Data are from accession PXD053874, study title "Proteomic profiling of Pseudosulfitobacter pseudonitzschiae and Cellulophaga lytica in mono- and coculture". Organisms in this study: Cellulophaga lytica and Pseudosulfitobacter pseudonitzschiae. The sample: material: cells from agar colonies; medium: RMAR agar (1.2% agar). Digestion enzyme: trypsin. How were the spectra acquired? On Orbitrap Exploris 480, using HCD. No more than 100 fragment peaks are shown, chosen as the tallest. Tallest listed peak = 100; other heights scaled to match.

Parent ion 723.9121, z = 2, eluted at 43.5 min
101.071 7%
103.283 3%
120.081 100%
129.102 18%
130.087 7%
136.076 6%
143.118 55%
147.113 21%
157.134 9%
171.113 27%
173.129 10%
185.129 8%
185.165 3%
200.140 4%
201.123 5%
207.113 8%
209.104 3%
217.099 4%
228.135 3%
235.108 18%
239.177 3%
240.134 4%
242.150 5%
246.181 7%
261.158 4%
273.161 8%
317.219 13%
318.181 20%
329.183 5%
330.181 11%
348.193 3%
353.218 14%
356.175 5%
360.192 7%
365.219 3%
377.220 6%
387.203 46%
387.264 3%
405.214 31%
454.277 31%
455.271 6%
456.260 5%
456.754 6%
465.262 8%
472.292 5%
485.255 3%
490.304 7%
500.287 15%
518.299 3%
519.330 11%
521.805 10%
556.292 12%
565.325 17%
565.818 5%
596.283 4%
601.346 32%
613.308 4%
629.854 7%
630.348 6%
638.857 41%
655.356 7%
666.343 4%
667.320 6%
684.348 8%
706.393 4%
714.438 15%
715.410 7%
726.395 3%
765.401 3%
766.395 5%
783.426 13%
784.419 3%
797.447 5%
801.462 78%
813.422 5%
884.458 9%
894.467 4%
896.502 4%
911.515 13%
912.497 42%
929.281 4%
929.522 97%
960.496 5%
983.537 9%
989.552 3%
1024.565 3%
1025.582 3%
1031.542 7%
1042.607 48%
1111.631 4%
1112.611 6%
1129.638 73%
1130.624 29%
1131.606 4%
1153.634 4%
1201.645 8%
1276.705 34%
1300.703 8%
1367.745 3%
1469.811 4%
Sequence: GIFSIQSLFHAVK
Posterior probability: 0.99
Other contenders: -
Matched intensity: 77%
Cleavages seen: 10 of 12
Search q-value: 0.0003
Protein match: 3-hydroxyacyl-CoA dehydrogenase NAD-binding protein (Celly_2545, F0RIL8)
Residues: 214-226
Protein's organism: Cellulophaga lytica
Measured neutral mass: 1445.810 Da
Order not shown by the fragments: G1-I2, S7-L8
Peak annotations:
  147.113 y1
  246.181 y2
  317.219 y3
  454.277 y4
  601.346 y5
  801.462 y7
  929.522 y8
  465.262 y8^2
  1042.607 y9
  521.805 y9^2
  1129.638 y10
  565.325 y10^2
  1276.705 y11
  638.857 y11^2
  171.113 b2
  318.181 b3
  405.214 b4
  518.299 b5
  1201.645 b11
  1300.703 b12
  129.102 y1-H2O
  130.087 y1-NH3
  911.515 y8-H2O
  912.497 y8-NH3
  456.260 y8-H2O^2
  456.754 y8-NH3^2
  1025.582 y9-NH3
  1111.631 y10-H2O
  1112.611 y10-NH3
  629.854 y11-H2O^2
  630.348 y11-NH3^2
  387.203 b4-H2O
  500.287 b5-H2O
  143.118 a2
  377.220 a4
  490.304 a5
  173.129 int(SI-CO)
  201.123 int(SI)
  207.113 int(FS-CO)
  209.104 int(HA)
  217.099 int(FS-H2O)
  235.108 int(FS)
  242.150 int(IQ)
  261.158 int(IF)
  329.183 int(SIQ)
  330.181 int(IFS-H2O)
  348.193 int(IFS)
  356.175 int(FHA)
  101.071 immonium Q
  120.081 immonium F